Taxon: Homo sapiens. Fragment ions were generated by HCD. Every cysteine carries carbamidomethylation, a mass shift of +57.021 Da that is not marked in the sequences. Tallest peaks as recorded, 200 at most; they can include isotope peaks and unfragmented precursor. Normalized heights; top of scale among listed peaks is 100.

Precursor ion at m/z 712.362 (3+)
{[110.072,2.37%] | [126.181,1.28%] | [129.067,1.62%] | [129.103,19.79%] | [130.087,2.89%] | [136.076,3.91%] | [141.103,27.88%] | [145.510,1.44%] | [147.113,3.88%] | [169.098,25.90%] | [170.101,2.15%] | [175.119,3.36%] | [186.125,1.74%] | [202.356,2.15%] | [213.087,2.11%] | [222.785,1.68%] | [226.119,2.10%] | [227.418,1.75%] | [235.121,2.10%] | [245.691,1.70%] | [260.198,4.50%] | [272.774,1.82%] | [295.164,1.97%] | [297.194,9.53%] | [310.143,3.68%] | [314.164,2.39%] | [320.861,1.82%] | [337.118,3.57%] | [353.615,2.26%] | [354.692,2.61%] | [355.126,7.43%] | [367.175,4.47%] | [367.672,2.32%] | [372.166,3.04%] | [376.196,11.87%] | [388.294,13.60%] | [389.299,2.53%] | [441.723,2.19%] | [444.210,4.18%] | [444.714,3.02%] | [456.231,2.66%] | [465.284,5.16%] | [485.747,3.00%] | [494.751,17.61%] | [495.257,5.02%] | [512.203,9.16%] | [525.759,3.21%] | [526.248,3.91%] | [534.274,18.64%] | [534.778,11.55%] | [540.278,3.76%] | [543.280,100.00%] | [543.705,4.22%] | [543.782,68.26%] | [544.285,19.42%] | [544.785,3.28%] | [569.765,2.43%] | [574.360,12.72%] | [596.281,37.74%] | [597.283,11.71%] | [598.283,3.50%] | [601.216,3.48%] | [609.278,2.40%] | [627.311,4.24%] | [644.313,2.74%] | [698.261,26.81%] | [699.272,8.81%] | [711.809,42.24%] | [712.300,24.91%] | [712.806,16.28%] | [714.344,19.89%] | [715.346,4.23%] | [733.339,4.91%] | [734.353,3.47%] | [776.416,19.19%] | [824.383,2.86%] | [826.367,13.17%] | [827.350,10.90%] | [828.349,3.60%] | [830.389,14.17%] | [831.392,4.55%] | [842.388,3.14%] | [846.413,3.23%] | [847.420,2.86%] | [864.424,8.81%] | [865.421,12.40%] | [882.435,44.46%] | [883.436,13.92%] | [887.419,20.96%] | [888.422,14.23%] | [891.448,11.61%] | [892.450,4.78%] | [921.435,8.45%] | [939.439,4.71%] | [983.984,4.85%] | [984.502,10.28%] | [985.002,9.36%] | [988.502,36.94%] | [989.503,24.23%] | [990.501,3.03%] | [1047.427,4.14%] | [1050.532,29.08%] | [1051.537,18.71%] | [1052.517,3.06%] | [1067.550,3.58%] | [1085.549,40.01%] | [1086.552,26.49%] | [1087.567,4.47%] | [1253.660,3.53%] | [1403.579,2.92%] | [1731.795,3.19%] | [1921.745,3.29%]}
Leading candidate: PAPAKNESSPAPPDSDADKLK, probability 99%
Molecular formula: C91H147N25O34
Monoisotopic mass: 2134.0542 Da
Intensity explained: 63%
Backbone bonds with an ion: 12 of 20
Organism: Homo sapiens
Neutral mass: 2134.064 Da
Residues the ladder does not order: P1-A2, P3-K5, N6-E7, P10-A11, S15-D16, A17-D18
Ions assigned:
m/z 147.113: y1
m/z 260.198: y2
m/z 388.294: y3
m/z 574.360: y5
m/z 776.416: y7
m/z 891.448: y8
m/z 988.502: y9
m/z 494.751: y9 2+
m/z 1085.549: y10
m/z 543.280: y10 2+
m/z 1253.660: y12
m/z 714.344: y14 2+
m/z 983.984: y19 2+
m/z 169.098: b2
m/z 465.284: b5
m/z 354.692: b7 2+
m/z 882.435: b9
m/z 441.723: b9 2+
m/z 1050.532: b11
m/z 525.759: b11 2+
m/z 129.103: y1-H2O
m/z 130.087: y1-NH3
m/z 485.747: y9-H2O 2+
m/z 1067.550: y10-H2O
m/z 534.274: y10-H2O 2+
m/z 864.424: b9-H2O
m/z 865.421: b9-NH3
m/z 141.103: a2
m/z 213.087: internal-PD
m/z 297.194: internal-PAK
m/z 310.143: internal-PPD
m/z 512.203: internal-PPDSD
m/z 540.278: internal-PAKNE
m/z 601.216: internal-PDSDAD
m/z 627.311: internal-PAKNES
m/z 170.101: b2 iso1
m/z 389.299: y3 iso1
m/z 495.257: y9 2+ iso1
m/z 534.778: y10-H2O 2+ iso1
m/z 543.782: y10 2+ iso1
m/z 544.285: y10 2+ iso2
m/z 544.785: y10 2+ iso3
m/z 883.436: b9 iso1
m/z 892.450: y8 iso1
m/z 989.503: y9 iso1
m/z 990.501: y9 iso2
m/z 1051.537: b11 iso1
m/z 1086.552: y10 iso1